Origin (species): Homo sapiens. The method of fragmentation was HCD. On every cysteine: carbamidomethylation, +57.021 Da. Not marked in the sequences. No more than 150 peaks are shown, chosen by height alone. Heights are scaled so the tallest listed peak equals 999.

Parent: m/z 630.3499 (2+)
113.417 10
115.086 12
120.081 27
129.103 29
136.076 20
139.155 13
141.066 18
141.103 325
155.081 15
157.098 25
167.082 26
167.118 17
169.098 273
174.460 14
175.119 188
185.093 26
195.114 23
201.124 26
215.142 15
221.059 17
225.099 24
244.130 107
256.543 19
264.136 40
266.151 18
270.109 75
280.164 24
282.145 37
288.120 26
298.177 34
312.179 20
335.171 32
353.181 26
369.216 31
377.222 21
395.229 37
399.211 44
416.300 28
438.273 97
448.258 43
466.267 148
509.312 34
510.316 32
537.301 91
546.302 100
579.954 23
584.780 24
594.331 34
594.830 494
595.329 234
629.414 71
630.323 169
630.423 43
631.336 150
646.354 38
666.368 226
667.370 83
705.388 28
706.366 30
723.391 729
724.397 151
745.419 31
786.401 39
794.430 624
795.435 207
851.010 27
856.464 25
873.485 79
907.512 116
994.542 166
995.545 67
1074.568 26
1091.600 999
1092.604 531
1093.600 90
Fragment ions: 141.10 -> a(2), 155.08 -> int(GP), 157.10 -> int(PS-CO), 167.08 -> int(PS-H2O), 167.12 -> int(PP-CO), 169.10 -> b(2), 175.12 -> y(1), 185.09 -> int(PS), 195.11 -> int(PP), 201.12 -> int(SL), 225.10 -> int(SH), 264.14 -> int(PPS-H2O), 266.15 -> b(3), 280.16 -> int(PSL-H2O), 282.15 -> int(PPS), 298.18 -> int(PSL), 312.18 -> y(2), 335.17 -> b(4)-H2O, 353.18 -> b(4), 369.22 -> int(PSLA), 395.23 -> int(PPSL), 399.21 -> y(3), 438.27 -> a(5), 448.26 -> b(5)-H2O, 466.27 -> b(5), 509.31 -> a(6), 537.30 -> b(6), 546.30 -> y(11)^2+, 594.33 -> b(7), 594.83 -> y(12)^2+, 595.33 -> y(12)^2+ M+1, 666.37 -> y(6), 667.37 -> y(6) M+1, 705.39 -> y(7)-H2O, 706.37 -> y(7)-NH3, 723.39 -> y(7), 724.40 -> y(7) M+1, 794.43 -> y(8), 795.44 -> y(8) M+1, 907.51 -> y(9), 994.54 -> y(10), 995.55 -> y(10) M+1, 1074.57 -> y(11)-NH3, 1091.60 -> y(11), 1092.60 -> y(11) M+1, 1093.60 -> y(11) M+2
Leading candidate: APPSLAGPAVSHR
Match confidence: 99%
Modified residues: none | Molecular formula: C55H90N18O16 | Calculated mass: 1258.6782 Da | Matched intensity: 85% | Cleavages seen: 10 of 12 | From protein: Helicase SRCAP (SRCAP, Q6ZRS2) | Residues: 3212-3224 | Measured neutral mass: 1258.685 Da